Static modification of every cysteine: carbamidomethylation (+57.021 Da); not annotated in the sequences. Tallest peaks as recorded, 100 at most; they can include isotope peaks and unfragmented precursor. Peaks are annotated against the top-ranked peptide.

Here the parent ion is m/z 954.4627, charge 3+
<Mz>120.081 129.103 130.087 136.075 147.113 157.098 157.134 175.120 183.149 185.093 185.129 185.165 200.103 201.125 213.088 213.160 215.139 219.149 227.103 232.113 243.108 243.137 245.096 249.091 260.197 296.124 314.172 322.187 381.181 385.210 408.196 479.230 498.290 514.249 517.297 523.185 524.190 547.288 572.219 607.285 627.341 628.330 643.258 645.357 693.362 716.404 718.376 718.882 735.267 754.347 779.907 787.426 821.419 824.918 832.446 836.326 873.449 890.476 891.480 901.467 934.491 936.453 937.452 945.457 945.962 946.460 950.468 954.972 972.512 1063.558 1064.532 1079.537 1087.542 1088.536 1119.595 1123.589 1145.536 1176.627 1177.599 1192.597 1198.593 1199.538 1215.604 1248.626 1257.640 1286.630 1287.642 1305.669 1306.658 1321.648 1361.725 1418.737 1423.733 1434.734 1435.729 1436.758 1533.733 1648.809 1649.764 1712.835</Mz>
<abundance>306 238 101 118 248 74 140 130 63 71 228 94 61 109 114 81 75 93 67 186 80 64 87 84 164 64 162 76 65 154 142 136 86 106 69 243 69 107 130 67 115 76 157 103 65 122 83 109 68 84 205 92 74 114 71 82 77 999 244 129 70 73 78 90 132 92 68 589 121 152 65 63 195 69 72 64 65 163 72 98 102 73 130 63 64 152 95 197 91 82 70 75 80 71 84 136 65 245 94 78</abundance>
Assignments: 147.113 -> y1+ +K | 260.197 -> y2+ +L | 517.297 -> y4+ +QE | 645.357 -> y5+ +Q | 716.404 -> y6+ +A | 787.426 -> y7+ +A | 901.467 -> y8+ +N | 972.512 -> y9+ +A | 1087.542 -> y10+ +D | 1215.604 -> y11+ +Q | 1286.630 -> y12+ +A | 1712.835 -> y16+ | 185.129 -> b2+ +AL | 314.172 -> b3+ +E | 385.210 -> b4+ +A | 498.290 -> b5+ +L | 627.341 -> b6+ +E | 129.103 -> y1-H2O+ | 130.087 -> y1-NH3+ | 628.330 -> y5-NH3+ | 1198.593 -> y11-NH3+ | 157.134 -> a2+ | 523.185 -> int(PM[+15.9949]YD) | 735.267 -> int(PM[+15.9949]YDPD) | 136.075 -> Y immonium | 524.190 -> int(PM[+15.9949]YD) isotope | 1088.536 -> y10+ isotope | 1287.642 -> y12+ isotope
First choice: ALEALEPM[+15.9949]YDPDTLAQDANAAQQELK
Estimated confidence: 0.90
Chemical formula: C122H193N31O46S
Calculated mass: 2860.3437 Da
Error: +7.9 ppm
Backbone bonds with an ion: 17 of 25
Species: Homo sapiens
Neutral mass: 2860.366 Da
Order not shown by the fragments: A1-L2, P7-D10, P11-L14, Q23-E24

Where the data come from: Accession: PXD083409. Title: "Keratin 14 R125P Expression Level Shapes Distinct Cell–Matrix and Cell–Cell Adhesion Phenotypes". This sample is of Homo sapiens origin. The proteins underwent trypsin digestion. The instrument used was Q Exactive HF.